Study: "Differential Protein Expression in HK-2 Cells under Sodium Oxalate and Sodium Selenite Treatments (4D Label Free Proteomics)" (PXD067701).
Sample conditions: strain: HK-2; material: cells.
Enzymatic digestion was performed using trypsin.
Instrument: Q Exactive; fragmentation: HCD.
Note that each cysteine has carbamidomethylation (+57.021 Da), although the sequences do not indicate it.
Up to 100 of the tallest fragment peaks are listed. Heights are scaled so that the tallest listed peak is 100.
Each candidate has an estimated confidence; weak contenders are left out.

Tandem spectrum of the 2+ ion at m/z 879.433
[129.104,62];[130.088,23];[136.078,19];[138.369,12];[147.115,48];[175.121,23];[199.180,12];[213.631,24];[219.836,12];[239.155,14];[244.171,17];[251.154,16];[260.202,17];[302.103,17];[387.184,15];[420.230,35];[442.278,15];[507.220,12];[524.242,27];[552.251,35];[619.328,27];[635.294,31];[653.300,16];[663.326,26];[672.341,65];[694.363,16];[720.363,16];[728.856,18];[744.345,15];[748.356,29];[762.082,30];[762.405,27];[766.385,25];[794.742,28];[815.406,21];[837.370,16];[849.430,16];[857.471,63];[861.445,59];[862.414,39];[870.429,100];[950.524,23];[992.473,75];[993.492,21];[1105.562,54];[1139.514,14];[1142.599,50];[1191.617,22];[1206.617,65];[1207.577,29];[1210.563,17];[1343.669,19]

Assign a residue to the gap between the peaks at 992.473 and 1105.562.
For a gap of 113.089, the match is leucine or isoleucine (L/I), with residue mass 113.084.

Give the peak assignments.
147.115	y1
260.202	y2
420.230	y3
619.328	y5
992.473	y9
1105.562	y10
1206.617	y11
1343.669	y12
672.341	y12++
302.103	b3
552.251	b5
653.300	b6
766.385	b7
1139.514	b11
1210.563	b12
129.104	y1-H2O
130.088	y1-NH3
663.326	y12-H2O++
720.363	y13-NH3++
635.294	b6-H2O
748.356	b7-H2O
870.429	p-H2O++
251.154	internal-IH

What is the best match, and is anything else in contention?
EGDIHTLGCGVAQCLK
Conf.: 99%
Close rivals: n/a

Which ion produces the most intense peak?
The ion at m/z 870.429 is p-H2O++, corresponding to the whole peptide after loss of water.